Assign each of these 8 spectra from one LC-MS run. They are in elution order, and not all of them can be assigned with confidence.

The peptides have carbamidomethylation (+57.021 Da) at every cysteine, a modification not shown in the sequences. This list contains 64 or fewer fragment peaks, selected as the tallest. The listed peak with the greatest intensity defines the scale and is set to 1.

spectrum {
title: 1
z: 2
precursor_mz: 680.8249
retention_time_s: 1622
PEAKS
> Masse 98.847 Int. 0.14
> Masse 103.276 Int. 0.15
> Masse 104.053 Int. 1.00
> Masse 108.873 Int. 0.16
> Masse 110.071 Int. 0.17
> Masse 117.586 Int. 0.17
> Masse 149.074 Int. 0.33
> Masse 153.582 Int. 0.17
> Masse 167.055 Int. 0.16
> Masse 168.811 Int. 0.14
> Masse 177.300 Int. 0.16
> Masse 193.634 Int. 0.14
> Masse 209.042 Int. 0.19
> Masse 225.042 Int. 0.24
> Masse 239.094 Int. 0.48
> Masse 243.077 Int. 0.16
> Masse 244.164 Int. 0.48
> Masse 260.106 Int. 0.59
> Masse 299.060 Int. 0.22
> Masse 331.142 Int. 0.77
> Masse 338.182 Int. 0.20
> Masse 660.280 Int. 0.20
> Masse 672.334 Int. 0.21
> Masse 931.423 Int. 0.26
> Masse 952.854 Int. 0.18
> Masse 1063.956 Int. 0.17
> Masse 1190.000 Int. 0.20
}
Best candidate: MQAVMQAYGHPK
ID confidence: very likely, 90%
Error: -5.5 ppm | Matched intensity: 46% | From protein: Arginine--tRNA ligase (argS, A0A0K2GGE3) | Stretches of unproven order: M1-Q2, V4-Q6, A7-H10, P11-K12
Matched peaks: M immonium = 104.053, H immonium = 110.071, b2-17 = 243.077, y2 = 244.164, b2 = 260.106, b3 = 331.142, y6 = 672.334

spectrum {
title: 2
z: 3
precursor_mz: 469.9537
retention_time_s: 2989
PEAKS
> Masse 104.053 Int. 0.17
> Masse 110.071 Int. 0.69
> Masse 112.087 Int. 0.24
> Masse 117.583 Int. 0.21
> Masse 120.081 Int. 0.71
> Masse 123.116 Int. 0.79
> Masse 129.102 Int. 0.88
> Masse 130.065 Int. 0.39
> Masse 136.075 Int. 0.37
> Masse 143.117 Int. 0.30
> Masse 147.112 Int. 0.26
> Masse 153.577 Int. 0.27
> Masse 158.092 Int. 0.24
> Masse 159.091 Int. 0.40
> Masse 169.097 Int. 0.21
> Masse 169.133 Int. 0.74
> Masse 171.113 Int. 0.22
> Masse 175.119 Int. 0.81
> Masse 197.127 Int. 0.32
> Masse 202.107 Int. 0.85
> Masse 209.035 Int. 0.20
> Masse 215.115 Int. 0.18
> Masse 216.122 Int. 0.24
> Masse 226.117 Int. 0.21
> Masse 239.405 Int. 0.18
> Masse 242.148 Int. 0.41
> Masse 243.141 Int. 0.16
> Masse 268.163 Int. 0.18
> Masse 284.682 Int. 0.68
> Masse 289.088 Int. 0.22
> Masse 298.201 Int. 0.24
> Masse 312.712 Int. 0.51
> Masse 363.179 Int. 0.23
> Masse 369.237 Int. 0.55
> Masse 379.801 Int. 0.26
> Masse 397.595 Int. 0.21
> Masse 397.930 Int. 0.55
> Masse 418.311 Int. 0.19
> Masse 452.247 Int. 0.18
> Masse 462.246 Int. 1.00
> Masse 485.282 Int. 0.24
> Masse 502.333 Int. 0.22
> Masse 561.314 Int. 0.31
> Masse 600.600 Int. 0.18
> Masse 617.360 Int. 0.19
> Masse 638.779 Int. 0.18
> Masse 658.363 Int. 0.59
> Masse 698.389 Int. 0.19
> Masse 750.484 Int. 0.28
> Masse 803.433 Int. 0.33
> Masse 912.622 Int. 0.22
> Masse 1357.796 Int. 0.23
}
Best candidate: AGIIKPAVPVVMGR
ID confidence: very likely, 90%
Error: -2.8 ppm | Matched intensity: 25% | From protein: Dihydrofolate synthase/folylpolyglutamate synthase (folC, A0A0K2GAG2) | Stretches of unproven order: A1-I3, I4-V8, M12-G13
Matched peaks: M immonium = 104.053, R-17 immonium = 112.087, y1-17 = 158.092, y1 = 175.119, y2-17 = 215.115, b3 = 242.148, PAV internal = 268.163, y3 = 363.179, y4 = 462.246, y5 = 561.314, y6 = 658.363, b8 = 750.484

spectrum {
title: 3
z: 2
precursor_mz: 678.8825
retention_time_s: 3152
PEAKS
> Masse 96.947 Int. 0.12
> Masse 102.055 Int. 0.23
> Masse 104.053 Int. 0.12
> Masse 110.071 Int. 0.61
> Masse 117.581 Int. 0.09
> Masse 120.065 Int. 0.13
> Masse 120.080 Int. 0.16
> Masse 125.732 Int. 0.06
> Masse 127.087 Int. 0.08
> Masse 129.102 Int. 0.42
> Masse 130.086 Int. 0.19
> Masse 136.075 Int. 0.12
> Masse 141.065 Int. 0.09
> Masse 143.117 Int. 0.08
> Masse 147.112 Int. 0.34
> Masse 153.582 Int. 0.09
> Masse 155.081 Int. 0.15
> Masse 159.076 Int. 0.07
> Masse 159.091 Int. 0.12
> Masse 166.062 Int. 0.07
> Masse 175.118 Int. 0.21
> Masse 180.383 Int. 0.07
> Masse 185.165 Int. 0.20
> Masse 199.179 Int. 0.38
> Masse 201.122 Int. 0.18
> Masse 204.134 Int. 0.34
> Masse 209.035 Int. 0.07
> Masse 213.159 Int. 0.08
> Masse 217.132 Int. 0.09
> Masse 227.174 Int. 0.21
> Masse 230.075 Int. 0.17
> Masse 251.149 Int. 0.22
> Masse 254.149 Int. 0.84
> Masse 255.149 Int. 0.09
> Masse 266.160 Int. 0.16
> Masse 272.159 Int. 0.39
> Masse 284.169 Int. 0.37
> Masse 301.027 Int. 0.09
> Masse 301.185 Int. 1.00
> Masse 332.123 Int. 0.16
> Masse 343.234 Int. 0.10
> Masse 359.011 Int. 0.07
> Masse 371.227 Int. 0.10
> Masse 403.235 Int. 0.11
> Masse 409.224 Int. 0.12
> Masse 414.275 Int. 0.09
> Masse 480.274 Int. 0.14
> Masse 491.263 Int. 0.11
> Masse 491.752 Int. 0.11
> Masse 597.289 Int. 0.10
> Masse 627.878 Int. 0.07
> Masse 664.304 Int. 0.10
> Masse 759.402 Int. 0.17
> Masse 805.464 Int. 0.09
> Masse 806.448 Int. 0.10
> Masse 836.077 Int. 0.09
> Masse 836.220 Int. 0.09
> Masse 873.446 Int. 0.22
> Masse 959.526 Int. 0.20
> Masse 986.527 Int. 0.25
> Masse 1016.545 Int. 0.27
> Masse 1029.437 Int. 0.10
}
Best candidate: GTLVLNSFGAIHK
ID confidence: near certain, 99%
Error: -4.2 ppm | Matched intensity: 39% | From protein: TIGR00266 family protein (NITMOv2_4561, A0A0K2GJ25) | Stretches of unproven order: G1-T2, S7-I11
Matched peaks: H immonium = 110.071, F immonium = 120.080, y1-18 = 129.102, y1-17 = 130.086, b2-18 = 141.065, y1 = 147.112, b2 = 159.076, b3-18 = 254.149, y2-18 = 266.160, b3 = 272.159, y2 = 284.169, a4 = 343.234, b4 = 371.227, y7 = 759.402, y8 = 873.446, y9 = 986.527

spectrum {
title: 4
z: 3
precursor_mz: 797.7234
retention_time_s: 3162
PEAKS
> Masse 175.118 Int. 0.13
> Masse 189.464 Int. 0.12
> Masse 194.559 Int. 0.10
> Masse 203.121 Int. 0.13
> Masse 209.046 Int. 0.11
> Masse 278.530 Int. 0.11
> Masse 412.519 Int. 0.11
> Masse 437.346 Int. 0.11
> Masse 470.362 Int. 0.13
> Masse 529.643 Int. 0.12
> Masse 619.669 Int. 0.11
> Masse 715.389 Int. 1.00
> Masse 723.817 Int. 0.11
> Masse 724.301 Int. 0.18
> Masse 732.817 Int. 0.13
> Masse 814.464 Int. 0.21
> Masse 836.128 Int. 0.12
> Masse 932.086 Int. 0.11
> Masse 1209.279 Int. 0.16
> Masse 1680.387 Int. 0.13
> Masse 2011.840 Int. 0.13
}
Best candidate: VMEQHHFHSTTELVPMLAQR
ID confidence: toss-up, 60%
Alternative assignments: other - toss-up, 40%
Matched peaks: y1 = 175.118, a2 = 203.121, y6 = 715.389, b12-18^2 = 723.817, b12-17^2 = 724.301, b12^2 = 732.817, y7 = 814.464

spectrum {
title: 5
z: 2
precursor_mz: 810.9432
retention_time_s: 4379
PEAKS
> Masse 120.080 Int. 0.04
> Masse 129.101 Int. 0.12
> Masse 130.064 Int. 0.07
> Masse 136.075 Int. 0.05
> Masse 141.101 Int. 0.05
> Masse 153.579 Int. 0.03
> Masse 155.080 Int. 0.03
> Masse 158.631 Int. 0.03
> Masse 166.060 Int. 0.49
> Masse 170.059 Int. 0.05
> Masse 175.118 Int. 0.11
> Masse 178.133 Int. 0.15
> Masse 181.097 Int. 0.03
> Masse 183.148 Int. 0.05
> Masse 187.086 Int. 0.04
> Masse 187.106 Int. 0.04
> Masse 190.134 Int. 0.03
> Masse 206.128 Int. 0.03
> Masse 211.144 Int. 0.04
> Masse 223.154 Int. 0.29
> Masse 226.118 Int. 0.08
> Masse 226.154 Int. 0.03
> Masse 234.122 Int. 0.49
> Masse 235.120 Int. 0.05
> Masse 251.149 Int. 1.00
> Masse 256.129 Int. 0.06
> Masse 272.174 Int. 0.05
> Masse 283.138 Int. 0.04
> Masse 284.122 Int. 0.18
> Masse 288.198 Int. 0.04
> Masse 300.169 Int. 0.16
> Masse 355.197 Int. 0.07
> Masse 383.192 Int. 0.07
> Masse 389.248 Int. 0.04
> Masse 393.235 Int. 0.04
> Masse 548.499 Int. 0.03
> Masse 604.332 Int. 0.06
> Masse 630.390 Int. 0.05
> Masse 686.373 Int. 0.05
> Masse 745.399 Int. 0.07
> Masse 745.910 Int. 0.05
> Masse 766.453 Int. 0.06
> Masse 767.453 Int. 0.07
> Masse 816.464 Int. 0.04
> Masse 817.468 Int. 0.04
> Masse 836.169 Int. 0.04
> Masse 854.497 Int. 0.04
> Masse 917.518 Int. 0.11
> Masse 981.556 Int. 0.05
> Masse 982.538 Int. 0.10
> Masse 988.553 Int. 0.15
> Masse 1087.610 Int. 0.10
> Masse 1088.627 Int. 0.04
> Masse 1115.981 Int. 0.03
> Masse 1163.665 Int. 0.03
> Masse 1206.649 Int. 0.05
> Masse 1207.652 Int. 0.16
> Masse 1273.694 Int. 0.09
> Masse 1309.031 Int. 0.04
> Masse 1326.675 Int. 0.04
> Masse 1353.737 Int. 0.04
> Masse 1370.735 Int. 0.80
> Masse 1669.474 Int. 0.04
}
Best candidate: LHPGEVATWIQTIR
ID confidence: near certain, 99%
Error: -4.0 ppm | Matched intensity: 53% | From protein: SWIM-type domain-containing protein (NITMOv2_0263, A0A0K2G7W1) | Stretches of unproven order: L1-H2, G4-E5, I10-Q11
Matched peaks: PG internal = 155.080, y1 = 175.118, a2 = 223.154, HP internal = 235.120, b2 = 251.149, WI-28 internal = 272.174, PGE internal = 284.122, y2 = 288.198, WI internal = 300.169, PGEV internal = 383.192, y3 = 389.248, y5 = 630.390, y13-18^2 = 745.399, y6 = 816.464, y6+i = 817.468, y7 = 917.518, y8 = 988.553, y9 = 1087.610, y11 = 1273.694, y12 = 1370.735

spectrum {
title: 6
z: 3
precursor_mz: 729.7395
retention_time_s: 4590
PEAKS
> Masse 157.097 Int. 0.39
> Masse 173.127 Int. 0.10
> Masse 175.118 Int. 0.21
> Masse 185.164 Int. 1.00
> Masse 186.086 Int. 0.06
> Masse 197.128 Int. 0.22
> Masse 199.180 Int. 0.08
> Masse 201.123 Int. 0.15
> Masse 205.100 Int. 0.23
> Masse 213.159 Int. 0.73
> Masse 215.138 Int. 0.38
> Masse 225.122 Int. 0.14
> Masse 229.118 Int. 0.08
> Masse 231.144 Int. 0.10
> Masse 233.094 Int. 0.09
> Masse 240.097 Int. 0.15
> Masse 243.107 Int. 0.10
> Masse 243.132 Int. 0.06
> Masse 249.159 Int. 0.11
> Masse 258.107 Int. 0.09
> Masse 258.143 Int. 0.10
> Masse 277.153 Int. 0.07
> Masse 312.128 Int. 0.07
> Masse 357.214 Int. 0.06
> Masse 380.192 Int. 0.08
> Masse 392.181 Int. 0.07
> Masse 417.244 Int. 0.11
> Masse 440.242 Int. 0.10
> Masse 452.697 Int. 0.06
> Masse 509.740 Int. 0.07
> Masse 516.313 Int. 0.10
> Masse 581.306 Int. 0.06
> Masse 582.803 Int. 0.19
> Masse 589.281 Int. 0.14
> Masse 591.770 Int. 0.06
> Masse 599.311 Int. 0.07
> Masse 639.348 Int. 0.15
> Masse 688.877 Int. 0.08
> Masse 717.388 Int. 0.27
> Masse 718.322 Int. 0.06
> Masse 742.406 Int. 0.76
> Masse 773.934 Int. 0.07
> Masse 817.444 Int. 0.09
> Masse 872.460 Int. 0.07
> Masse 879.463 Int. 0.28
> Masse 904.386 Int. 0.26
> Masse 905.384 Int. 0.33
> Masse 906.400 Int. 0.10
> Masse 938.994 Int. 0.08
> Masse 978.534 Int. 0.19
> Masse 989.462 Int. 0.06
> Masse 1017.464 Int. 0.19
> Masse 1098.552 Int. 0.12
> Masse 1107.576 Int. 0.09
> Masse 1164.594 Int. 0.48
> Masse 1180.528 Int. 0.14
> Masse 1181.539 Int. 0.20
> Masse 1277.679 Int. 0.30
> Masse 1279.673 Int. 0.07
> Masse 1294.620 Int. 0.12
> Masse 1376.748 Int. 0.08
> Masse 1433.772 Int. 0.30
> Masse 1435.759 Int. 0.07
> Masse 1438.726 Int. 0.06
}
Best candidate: IVVGGQSLGVIGEVHPEVLER
ID confidence: near certain, 99%
Error: -4.2 ppm | Matched intensity: 60% | From protein: phenylalanine--tRNA ligase (pheT, A0A0K2G731) | Stretches of unproven order: I1-V2, V3-Q6, P16-E17, L19-E20
Matched peaks: VG internal = 157.097, SL-28 internal = 173.127, y1 = 175.118, a2 = 185.164, GQ internal = 186.086, SL internal = 201.123, b2 = 213.159, EV internal = 229.118, GGQ internal = 243.107, SLG internal = 258.143, SLGV internal = 357.214, y3 = 417.244, y4 = 516.313, y10^2 = 582.803, y11^2 = 639.348, y12^2 = 688.877, y13^2 = 717.388, y6 = 742.406, y14^2 = 773.934, y15^2 = 817.444, y7 = 879.463, y8 = 978.534, y9 = 1107.576, y10 = 1164.594, y11 = 1277.679, y12 = 1376.748, y13 = 1433.772
Probable second peptide in the scan: ELEQYDIIYIGEEHYNR [z=3] - b2 = 243.132, y4 = 589.281, y5 = 718.322, y7 = 904.386, y8 = 1017.464, y9 = 1180.528

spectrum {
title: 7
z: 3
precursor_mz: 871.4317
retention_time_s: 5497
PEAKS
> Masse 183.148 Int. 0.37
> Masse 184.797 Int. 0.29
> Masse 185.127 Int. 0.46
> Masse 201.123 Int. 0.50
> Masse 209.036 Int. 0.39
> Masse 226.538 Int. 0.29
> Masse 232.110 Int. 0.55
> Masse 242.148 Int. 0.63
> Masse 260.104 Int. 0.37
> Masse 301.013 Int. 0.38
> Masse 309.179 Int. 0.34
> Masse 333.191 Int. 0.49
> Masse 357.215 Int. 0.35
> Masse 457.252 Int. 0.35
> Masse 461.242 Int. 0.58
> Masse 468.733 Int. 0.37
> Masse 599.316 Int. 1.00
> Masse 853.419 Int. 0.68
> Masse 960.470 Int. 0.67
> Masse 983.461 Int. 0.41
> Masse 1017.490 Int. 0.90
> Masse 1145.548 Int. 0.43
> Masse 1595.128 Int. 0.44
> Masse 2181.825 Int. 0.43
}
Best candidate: LQGWPGWNTNLTVGAGPTYPEPTR
ID confidence: toss-up, 60%
Alternative assignments: other - toss-up, 40%
Matched peaks: b2 = 242.148, y8 = 960.470, y9 = 1017.490, y11 = 1145.548

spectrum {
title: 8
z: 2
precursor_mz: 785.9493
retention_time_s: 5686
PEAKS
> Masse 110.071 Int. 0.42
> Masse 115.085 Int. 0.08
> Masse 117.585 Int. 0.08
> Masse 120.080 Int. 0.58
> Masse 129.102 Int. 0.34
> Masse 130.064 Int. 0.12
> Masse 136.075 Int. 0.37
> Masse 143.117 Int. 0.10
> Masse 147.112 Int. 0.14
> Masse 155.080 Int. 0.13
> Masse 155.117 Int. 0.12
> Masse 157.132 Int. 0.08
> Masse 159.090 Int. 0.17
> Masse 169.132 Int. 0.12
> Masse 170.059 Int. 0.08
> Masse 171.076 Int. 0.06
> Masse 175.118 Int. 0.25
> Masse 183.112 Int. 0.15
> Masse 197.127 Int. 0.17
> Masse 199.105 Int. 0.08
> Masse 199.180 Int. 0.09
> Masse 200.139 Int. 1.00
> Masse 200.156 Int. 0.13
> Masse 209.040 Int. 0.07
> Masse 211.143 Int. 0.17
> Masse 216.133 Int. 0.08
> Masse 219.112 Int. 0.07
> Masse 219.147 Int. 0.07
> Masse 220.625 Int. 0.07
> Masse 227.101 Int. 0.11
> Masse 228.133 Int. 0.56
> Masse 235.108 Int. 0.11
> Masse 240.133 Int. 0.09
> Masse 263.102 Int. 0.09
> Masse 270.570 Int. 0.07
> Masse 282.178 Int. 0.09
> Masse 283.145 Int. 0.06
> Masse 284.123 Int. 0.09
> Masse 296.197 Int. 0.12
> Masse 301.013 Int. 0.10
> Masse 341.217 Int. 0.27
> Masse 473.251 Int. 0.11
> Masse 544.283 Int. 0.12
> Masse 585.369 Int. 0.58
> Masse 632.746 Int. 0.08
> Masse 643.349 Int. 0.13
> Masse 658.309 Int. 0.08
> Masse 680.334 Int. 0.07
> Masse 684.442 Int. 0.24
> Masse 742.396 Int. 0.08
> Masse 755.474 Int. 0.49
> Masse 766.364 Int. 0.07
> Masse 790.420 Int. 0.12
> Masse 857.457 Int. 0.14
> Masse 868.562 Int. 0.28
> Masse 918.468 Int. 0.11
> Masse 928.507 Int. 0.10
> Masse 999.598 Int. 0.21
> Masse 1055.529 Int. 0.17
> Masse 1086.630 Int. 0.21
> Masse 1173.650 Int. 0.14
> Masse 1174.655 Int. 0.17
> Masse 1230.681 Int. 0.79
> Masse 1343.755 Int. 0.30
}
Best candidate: NLLGSSMIAVPLLSR
ID confidence: near certain, 99%
Error: -4.6 ppm | Matched intensity: 50% | From protein: histidine kinase (NITMOv2_4036, A0A0K2GHJ7) | Stretches of unproven order: N1-L2, P11-S14
Matched peaks: VP-28 internal = 169.132, y1 = 175.118, VP internal = 197.127, a2 = 200.139, PL internal = 211.143, b2 = 228.133, b3 = 341.217, y5 = 585.369, y6 = 684.442, y7 = 755.474, y8 = 868.562, y9 = 999.598, y10 = 1086.630, y11 = 1173.650, y11+i = 1174.655, y12 = 1230.681, y13 = 1343.755

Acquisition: The biological material was derived from Nitrospira moscoviensis. Sample details: run type: fraction series; strain: M-1; genome: NZ_CP011801.1; material: cells; medium: NOB mineral salts medium with nitrite; setting: membrane bioreactor, steady state; extract: soluble protein fraction, high pH reversed-phase fractionated; fraction: high pH fraction 8. The protease here was trypsin. Recorded on Q Exactive.